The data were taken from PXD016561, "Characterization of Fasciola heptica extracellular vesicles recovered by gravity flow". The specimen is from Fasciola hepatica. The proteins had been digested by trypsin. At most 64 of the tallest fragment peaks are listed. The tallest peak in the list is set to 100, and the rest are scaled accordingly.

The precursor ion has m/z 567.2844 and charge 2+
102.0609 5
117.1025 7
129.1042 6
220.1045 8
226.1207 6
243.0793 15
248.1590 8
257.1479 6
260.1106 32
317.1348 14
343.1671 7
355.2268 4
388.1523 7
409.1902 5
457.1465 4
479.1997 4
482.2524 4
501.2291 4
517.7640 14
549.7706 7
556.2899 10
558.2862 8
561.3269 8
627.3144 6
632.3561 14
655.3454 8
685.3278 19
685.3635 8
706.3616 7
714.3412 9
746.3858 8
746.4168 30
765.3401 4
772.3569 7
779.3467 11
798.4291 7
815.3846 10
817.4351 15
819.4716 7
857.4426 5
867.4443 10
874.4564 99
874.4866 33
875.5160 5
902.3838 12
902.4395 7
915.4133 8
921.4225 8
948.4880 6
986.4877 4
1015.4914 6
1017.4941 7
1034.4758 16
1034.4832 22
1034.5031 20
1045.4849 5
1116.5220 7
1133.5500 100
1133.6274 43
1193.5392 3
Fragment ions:
248.1590 → y2 +TK
561.3269 → y5 +AEI
632.3561 → y6 +A
746.4168 → y7 +N
817.4351 → y8 +A
874.4564 → y9 +G
1034.5031 → y10 +C(cam)
260.1106 → b2 +VC(cam)
857.4426 → y9-NH3
558.2862 → precursor-H2O 2+
Ranking:
1) VC(cam)GANAAEITK: 0.99
Modified residues: carbamidomethylation on C2; Formula: C46H80N14O17S; Mass error: -0.4 ppm; Intensity explained: 30%; Bond coverage: 7 of 10; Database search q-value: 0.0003; From protein: Glutaredoxin (D915_004322, A0A4E0REZ4); Measured neutral mass: 1132.554 Da; Residues the ladder does not order: A7-I9, T10-K11